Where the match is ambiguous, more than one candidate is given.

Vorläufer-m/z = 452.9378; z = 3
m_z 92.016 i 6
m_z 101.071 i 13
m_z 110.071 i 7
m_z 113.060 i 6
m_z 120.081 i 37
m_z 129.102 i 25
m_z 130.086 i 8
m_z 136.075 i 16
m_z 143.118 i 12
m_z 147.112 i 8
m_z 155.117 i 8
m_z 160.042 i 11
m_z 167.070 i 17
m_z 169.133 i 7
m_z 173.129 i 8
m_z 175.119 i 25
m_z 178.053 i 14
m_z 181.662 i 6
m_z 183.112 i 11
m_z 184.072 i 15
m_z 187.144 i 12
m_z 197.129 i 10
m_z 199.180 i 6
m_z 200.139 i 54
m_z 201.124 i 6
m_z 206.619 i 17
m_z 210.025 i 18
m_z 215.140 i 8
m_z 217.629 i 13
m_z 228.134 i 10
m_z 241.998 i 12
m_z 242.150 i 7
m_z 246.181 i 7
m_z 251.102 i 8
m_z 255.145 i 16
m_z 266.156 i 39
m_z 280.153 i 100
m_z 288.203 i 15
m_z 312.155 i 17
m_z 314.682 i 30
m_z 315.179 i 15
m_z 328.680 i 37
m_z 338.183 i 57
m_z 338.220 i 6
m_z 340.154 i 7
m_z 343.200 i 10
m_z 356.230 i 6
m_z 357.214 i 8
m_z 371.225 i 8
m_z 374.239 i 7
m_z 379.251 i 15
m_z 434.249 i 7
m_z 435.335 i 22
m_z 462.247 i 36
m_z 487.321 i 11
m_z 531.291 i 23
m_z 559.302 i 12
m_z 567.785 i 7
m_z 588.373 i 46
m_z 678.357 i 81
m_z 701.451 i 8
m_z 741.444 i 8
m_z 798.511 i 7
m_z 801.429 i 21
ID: ASRFPPITLQVK
Probability: 99%
PTMs: none; Chemical formula: C63H105N17O16; Share of listed intensity explained: 36%; Cleavages seen: 9 of 11; Species: Mus musculus
Peak labels: 101.07 (immonium Q) | 120.08 (immonium F) | 129.10 (y1-H2O) | 130.09 (y1-NH3) | 147.11 (y1) | 246.18 (y2) | 280.15 (b5++) | 315.18 (b3) | 328.68 (b6++) | 343.20 (internal TLQ) | 356.23 (y3-H2O) | 357.21 (y3-NH3) | 374.24 (y3) | 434.25 (a4) | 462.25 (b4) | 487.32 (y4) | 559.30 (b5) | 588.37 (y5) | 701.45 (y6) | 798.51 (y7)

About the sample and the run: Sample organism: Mus musculus. Conditions of this sample: material: keratinocytes; genotype: Cre-inducible TurboID-MAP3K1 transgenic. Enzyme: trypsin. Fragmentation: HCD; instrument: Orbitrap Eclipse.